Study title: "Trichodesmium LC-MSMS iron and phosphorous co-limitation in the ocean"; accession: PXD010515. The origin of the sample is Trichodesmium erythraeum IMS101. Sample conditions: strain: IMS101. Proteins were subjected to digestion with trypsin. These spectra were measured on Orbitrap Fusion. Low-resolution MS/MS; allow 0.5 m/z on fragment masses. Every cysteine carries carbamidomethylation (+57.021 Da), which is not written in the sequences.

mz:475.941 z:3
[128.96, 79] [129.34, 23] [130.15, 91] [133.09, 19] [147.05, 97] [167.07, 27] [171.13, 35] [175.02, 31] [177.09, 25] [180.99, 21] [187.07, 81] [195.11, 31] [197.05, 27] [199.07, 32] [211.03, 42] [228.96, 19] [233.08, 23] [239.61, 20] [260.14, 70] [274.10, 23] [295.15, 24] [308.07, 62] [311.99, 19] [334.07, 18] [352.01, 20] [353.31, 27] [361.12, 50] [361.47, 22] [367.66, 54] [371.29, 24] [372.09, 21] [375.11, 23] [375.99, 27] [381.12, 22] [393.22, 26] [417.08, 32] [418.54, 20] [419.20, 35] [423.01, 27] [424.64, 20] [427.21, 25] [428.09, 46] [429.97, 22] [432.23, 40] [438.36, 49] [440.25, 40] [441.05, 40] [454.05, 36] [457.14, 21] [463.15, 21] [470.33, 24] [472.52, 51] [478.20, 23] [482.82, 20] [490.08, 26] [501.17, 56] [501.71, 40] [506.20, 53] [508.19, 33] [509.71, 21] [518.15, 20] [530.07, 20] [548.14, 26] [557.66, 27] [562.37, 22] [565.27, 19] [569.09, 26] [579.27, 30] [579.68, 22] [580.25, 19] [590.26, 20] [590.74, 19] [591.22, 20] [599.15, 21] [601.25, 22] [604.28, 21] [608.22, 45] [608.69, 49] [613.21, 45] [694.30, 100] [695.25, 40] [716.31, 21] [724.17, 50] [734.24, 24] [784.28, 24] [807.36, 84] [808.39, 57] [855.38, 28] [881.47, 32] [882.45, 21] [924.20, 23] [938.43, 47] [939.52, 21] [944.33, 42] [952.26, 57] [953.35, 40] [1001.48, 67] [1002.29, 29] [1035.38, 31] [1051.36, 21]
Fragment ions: 147.05 = y1 +K, 260.14 = y2 +L, 361.12 = y3 +T, 432.23 = y4 +A, 579.27 = y5 +F, 694.30 = y6 +D, 807.36 = y7 +I, 944.33 = y8 +H, 1001.48 = y9 +G, 501.17 = y9(2+), 557.66 = y10(2+) +L, 608.69 = y11(2+) +T, 438.36 = y12(3+) +P, 211.03 = b2 +LP, 424.64 = b8(2+), 601.25 = b6-H2O, 695.25 = y6+i, 1002.29 = y9+i
Call: LPTLGHIDFATLK (confidence 0.99)
Modified residues: none
Formula: C67H108N16O18
Theoretical neutral mass: 1424.8028 Da
Matched intensity: 27%
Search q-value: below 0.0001
Protein: Methionine synthase (Tery_1073, Q116Y2)
Protein positions: 131-143
Species: Trichodesmium erythraeum
Precursor neutral mass: 1424.801 Da
Residues whose order the peaks leave open: none